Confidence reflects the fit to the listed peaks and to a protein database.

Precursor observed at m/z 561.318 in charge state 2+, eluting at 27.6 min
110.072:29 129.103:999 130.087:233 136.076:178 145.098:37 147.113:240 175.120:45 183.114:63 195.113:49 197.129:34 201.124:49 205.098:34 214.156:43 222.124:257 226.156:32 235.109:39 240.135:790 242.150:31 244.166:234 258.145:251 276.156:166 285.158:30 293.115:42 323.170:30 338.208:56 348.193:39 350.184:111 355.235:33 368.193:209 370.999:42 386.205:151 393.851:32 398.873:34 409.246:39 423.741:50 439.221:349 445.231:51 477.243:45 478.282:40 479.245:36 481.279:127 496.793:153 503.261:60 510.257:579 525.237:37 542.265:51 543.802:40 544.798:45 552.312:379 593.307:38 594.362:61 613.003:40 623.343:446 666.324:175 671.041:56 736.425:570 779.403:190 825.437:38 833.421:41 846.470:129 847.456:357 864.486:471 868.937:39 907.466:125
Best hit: [Acetyl]-SKQLLAYEK (0.99)
Modified residues: acetylation on the N-terminus
Bond coverage: 8 of 8
Protein match: DCC-interacting protein 13-beta (APPL2, Q8NEU8)
Residues: 62-70
Ions assigned: 129.10 [y1-H2O+] | 240.14 [b2-H2O+] | 510.26 [y4+] | 736.43 [y6+] | 864.49 [y7+] | 623.34 [y5+] | 552.31 [parent-H2O++] | 847.46 [y7-NH3+] | 439.22 [y3+] | 258.15 [b2+] | 147.11 [y1+] | 130.09 [y1-NH3+] | 368.19 [b3-H2O+] | 136.08 [Imm-Y] | 276.16 [y2+] | 496.79 [y8++] | 386.21 [b3+] | 846.47 [b7+] | 481.28 [b4-H2O+] | 594.36 [b5-H2O+] | 423.74 [b7++] | 214.16 [int QL-CO] | 293.12 [int YE] | 235.11 [int AY] | 348.19 [int LAY] | 355.24 [int QLL] | 242.15 [int QL]

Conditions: Biological source: Homo sapiens. Fragmentation mode: HCD.